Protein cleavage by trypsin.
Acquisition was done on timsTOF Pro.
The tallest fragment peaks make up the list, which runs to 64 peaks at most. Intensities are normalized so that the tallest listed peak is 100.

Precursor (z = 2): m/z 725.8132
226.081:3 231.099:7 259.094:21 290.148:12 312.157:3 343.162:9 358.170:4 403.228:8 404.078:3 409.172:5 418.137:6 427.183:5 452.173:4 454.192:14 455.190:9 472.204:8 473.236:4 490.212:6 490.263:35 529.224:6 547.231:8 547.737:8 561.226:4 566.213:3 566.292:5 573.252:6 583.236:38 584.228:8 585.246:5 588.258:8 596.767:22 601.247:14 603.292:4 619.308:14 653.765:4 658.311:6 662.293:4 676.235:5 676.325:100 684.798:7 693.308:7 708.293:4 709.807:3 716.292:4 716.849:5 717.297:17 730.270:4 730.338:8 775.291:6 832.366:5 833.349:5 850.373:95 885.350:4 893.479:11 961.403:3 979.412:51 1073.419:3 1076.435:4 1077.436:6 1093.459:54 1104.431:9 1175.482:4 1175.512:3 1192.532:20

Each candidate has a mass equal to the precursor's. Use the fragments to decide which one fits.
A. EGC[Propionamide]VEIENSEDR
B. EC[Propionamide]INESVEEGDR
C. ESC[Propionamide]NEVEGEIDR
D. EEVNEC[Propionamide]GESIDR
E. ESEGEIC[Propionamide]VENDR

(D)

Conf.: confident, 99%
What each peak is:
y6	676.325
y7	850.373
y9	1093.459
y8	979.412
b5-H2O	583.236
y4	490.263
y10²⁺	596.767
b2	259.094
y10	1192.532
parent-NH3²⁺	717.297
y5	619.308
b4-H2O	454.192
b5	601.247
y2	290.148
internal EVN	343.162
b4	472.204
y9²⁺ isotope	547.737
y3	403.228
b5-NH3	584.228
y9²⁺	547.231
y10-NH3²⁺	588.258
a2	231.099
y8²⁺	490.212
y6-H2O	658.311
b6	775.291
internal NEC[Propionamide]	418.137
a5	573.252
y7-NH3	833.349
y7-H2O	832.366
y9-NH3	1076.435
y4-NH3	473.236
y10-NH3	1175.512
y8-H2O	961.403